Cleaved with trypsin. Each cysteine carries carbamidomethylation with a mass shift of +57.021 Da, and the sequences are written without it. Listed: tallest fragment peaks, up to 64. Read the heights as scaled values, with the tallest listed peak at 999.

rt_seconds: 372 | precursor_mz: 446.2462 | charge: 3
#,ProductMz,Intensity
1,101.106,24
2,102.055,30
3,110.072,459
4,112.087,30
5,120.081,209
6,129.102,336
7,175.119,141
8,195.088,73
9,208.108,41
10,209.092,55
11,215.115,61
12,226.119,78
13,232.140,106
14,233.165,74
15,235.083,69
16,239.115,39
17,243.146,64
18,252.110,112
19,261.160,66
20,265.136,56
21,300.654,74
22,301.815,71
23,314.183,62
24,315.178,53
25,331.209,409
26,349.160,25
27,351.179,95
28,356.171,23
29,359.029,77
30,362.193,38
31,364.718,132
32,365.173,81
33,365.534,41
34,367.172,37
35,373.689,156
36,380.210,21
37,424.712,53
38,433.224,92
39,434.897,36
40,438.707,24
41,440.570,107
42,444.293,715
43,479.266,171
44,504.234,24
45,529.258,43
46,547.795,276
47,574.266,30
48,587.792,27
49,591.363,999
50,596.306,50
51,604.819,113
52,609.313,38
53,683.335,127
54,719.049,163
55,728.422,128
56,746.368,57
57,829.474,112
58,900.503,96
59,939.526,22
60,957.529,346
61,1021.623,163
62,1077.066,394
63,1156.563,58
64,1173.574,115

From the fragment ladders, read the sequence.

Precursor neutral mass is 1335.717 Da (m/z 446.2462, charge state 3+).

y ions read from the C-terminal end; the starting point is water plus a proton (19.018):
y1 175.119: +156.101 = R
y2 232.140: +57.021 = G
y3 331.209: +99.069 = V
y4 444.293: +113.084 = L/I
y5 591.363: +147.070 = F
y6 728.422: +137.059 = H
y7 829.474: +101.052 = T
y8 900.503: +71.029 = A
y9 957.529: +57.026 = G
From the last y ion to the whole peptide (MH+): 379.20 = a stretch of undetermined residues

We read the b series from the N-terminus, starting from a proton (1.007):
b2 243.146: +242.139 = possibly E + L/I, or K + N
b3 380.210: +137.064 = H
b(n) 609.313: +229.103 = possibly Q + T
b(n) 746.368: +137.055 = H

Putting the steps together: <242.139>HGATHFLVGR. This is not a full sequence. Any L could be I.

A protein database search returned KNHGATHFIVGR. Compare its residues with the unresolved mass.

Gap 242.139 -> KN (242.138)
Calculated mass 1335.716 Da; observed 1335.717 Da.

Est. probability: 0.99
Fragment annotation:
  101.106 a1
  110.072 immonium H
  112.087 immonium R-NH3
  120.081 immonium F
  175.119 y1
  195.088 internal HG
  215.115 y2-NH3
  226.119 b2-NH3
  232.140 y2
  233.165 internal FI-CO
  239.115 internal TH
  243.146 b2
  252.110 internal NH
  261.160 internal FI
  314.183 y3-NH3
  331.209 y3
  362.193 b3-H2O
  364.718 y6++
  365.173 b7-NH3++
  365.534 y10+++
  367.172 internal HGAT
  373.689 b7++
  380.210 b3
  438.707 b8-NH3++
  440.570 parent-NH3+++
  444.293 y4
  479.266 y9++
  547.795 y10++
  591.363 y5
  596.306 y11-NH3++
  604.819 y11++
  609.313 b6
  728.422 y6
  746.368 b7
  829.474 y7
  900.503 y8
  939.526 y9-H2O
  957.529 y9